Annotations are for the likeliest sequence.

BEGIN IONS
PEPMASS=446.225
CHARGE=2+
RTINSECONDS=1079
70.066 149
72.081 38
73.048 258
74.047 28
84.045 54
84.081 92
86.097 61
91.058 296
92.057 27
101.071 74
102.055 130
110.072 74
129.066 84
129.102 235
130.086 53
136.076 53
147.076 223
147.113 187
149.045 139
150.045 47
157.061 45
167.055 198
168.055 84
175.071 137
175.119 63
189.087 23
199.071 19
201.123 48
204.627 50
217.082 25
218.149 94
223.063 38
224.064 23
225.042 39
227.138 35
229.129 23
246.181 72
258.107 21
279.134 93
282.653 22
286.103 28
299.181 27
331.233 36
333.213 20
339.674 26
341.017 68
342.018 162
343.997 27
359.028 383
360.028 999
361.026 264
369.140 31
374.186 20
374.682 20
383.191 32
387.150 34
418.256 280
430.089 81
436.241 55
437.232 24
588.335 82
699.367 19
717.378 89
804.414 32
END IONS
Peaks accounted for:
147.113	y1
218.149	y2
331.233	y3
588.335	y5
717.378	y6
804.414	y7
175.071	b2
129.102	y1-H2O
130.086	y1-NH3
201.123	y2-NH3
699.367	y6-H2O
157.061	b2-H2O
286.103	b3-H2O
147.076	a2
84.045	E-H2O immonium
84.081	K-NH3 immonium
86.097	L/I immonium
101.071	Q immonium
102.055	E immonium
Top candidate: SSEEQIAK - 0.99
Chemical formula: C36H62N10O16
Share of listed intensity explained: 27%
Source protein: Golgin subfamily A member 4 (GOLGA4, Q13439)
Location: 473-480
Taxon: Homo sapiens
Residues whose order the peaks leave open: E4-Q5

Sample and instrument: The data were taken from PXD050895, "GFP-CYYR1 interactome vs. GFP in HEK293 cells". Sample organism: Homo sapiens. Conditions of this sample: strain: HEK293; material: cell lysate; extract: GFP-Trap affinity pull-down. The enzyme used for digestion was trypsin. Spectra from Q Exactive HF-X, fragmentation method HCD.